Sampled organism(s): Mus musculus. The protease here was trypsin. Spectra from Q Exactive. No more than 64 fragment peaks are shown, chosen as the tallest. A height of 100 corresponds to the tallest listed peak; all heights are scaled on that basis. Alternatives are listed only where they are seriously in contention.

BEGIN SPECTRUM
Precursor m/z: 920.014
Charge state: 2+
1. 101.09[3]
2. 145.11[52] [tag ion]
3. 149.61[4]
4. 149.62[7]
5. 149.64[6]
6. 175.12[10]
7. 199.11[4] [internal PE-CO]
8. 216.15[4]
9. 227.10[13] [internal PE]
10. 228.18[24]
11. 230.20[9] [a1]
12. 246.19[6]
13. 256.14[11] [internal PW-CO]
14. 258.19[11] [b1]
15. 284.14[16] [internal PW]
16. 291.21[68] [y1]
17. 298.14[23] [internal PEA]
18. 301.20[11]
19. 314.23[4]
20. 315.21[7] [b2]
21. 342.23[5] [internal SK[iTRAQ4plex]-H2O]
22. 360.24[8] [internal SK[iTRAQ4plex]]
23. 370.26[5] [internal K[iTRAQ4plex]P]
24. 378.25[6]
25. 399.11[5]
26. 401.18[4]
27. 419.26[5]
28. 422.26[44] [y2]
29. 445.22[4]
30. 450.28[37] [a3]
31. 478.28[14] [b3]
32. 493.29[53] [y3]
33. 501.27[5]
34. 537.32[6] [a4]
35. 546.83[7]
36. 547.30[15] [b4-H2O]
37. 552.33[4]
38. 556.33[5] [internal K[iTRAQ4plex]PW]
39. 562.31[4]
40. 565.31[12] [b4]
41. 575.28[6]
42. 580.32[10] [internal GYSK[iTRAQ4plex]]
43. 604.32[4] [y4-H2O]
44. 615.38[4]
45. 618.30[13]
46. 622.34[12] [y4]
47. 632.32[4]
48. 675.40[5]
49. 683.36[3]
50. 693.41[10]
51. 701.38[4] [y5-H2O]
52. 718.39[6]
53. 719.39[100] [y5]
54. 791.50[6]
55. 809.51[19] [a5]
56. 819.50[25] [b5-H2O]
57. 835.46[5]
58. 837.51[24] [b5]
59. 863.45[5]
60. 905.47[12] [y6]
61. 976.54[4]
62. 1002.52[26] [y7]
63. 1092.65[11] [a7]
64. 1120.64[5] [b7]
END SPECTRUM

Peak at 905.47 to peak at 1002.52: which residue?
The observed gap, 97.05, agrees with the residue mass of proline (P), 97.05.

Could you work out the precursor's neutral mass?
It comes to 1838.013 Da, via (m/z − 1.00728) × 2.

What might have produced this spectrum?
#1 [iTRAQ4plex]-LGYSK[iTRAQ4plex]PWPEAMK[iTRAQ4plex]	99%

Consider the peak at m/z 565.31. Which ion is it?
The annotation at m/z 565.31 is b4, which stands for the first 4 residues (LGYS), charge 1+.

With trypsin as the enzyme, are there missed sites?
None.

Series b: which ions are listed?
b1, b2, b3, b4, b5 and b7.

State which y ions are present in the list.
y1, y2, y3, y4, y5, y6 and y7.